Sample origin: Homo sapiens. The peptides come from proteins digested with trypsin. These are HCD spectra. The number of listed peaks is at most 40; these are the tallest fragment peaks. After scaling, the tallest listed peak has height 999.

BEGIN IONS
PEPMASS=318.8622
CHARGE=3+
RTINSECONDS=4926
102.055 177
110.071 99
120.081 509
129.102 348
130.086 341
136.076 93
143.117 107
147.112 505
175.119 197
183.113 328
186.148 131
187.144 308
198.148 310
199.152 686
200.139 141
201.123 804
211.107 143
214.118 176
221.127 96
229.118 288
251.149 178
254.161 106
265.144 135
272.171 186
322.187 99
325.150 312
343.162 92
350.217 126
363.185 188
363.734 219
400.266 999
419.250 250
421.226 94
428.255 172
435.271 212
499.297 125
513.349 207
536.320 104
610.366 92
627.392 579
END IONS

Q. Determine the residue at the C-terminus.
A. Lysine, written K.

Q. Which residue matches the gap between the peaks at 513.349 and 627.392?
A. With a residue mass of 114.043, asparagine (N) matches the gap of 114.043.

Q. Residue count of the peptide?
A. 8 residues in total.

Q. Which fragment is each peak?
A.
- y3, 400.266
- a2, 201.123
- y5, 627.392
- y1, 147.112
- y1-H2O, 129.102
- y1-NH3, 130.086
- int EVN-H2O, 325.150
- b2, 229.118
- y7-H2O^2, 419.250
- y6^2, 363.734
- y4, 513.349
- E immonium, 102.055
- int VN, 214.118
- y7^2, 428.255
- b2-H2O, 211.107
- int PR, 254.161
- y5-NH3, 610.366
- int EVN, 343.162

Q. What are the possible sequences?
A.
  VEVNIPRK | 99%

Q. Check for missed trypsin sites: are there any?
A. The number of missed sites is 1: after R7.